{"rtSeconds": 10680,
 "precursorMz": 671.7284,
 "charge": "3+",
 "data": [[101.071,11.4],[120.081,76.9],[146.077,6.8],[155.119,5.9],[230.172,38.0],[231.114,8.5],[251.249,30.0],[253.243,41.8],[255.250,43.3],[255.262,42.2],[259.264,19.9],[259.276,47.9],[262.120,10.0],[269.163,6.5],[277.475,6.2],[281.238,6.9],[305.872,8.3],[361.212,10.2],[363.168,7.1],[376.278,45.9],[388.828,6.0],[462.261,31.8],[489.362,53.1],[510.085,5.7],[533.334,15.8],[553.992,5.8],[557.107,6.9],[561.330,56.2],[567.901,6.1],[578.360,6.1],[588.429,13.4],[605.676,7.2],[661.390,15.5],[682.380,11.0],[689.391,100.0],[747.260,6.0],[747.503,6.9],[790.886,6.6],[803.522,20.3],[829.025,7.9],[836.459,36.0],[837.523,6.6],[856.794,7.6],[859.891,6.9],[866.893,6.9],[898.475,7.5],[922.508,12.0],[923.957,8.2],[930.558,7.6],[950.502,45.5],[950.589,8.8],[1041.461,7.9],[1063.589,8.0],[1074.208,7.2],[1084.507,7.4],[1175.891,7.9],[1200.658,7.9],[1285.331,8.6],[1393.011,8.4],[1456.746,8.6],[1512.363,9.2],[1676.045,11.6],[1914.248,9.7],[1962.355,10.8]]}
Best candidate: [TMT6plex]-MTVQFNLFGGTVLK[TMT6plex] (very strong, 99%)
Formula: C88[13C]8H155N19[15N]2O23S; Calculated monoisotopic mass: 2012.1534 Da; Explained intensity: 55%; Cleavages seen: 11 of 13; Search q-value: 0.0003; From protein: Acyl-coenzyme A oxidase (MGAL_10B014494, A0A8B6F498); Position in protein: 146-159; Neutral mass: 2012.163 Da; Stretches of unproven order: G9-T11
Fragment assignments: 689.391 [b4], 120.081 [imm. F], 561.330 [b3], 489.362 [y2], 376.278 [y1], 950.502 [b6], 230.172 [cleaved tag], 836.459 [b5], 462.261 [b2], 803.522 [y6], 533.334 [a3], 661.390 [a4], 588.429 [y3], 922.508 [a6], 101.071 [imm. Q], 361.212 [b1], 262.120 [internal FN], 950.589 [y7], 1063.589 [b7], 363.168 [internal FGGT]

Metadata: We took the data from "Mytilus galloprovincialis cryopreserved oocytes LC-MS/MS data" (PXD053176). The sample is from Mytilus galloprovincialis. The sample: material: oocytes; multiplexed conditions: seawater control, DMSO 1.5 M, ethylene glycol 1.5 M, each cryoprotectant with flash freezing or monitored slow freezing; fraction: 8. Proteins were subjected to digestion with trypsin. The spectra were recorded on LTQ Orbitrap Elite.